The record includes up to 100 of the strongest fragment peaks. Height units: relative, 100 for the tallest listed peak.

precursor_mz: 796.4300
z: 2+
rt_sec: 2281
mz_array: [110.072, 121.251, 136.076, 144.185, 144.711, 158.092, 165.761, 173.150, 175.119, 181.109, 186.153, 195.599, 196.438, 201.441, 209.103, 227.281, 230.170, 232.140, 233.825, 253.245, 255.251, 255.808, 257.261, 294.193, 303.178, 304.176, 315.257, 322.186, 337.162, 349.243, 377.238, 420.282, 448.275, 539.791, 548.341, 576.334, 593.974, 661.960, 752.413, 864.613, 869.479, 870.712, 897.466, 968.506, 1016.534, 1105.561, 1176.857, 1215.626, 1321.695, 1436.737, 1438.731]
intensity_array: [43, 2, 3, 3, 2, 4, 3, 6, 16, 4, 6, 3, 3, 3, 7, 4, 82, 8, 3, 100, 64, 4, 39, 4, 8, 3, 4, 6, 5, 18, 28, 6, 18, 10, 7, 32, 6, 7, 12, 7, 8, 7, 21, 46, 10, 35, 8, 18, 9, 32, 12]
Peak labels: 175.119 is y1 | 232.140 is y2 | 303.178 is y3 | 752.413 is y8 | 1016.534 is y10 | 1215.626 is y12 | 377.238 is b1 | 448.275 is b2 | 576.334 is b3 | 897.466 is b6 | 968.506 is b7 | 1105.561 is b8 | 158.092 is y1-NH3 | 349.243 is a1 | 420.282 is a2 | 548.341 is a3 | 181.109 is int AH-CO | 209.103 is int AH | 322.186 is int HAI | 337.162 is int GAHA | 110.072 is immonium H | 136.076 is immonium Y | 230.170 is cleaved tag
Proposed peptides:
* (+229.16)-FAQYTGAHAIAGR: 0.99
PTMs: a TMT 6/10/11-plex tag on the N-terminus | Chemical formula: C69[13C]4H111N20[15N]O19 | Bond coverage: 10 of 12 | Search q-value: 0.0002

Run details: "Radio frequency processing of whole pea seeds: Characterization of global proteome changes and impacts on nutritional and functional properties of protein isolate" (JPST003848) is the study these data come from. This sample is of Lathyrus oleraceus subsp. oleraceus origin. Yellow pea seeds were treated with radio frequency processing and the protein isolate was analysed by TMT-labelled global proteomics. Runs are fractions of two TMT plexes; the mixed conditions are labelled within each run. Sample conditions: material: seed protein isolate. Digested with trypsin. What were the spectra measured on? Q Exactive.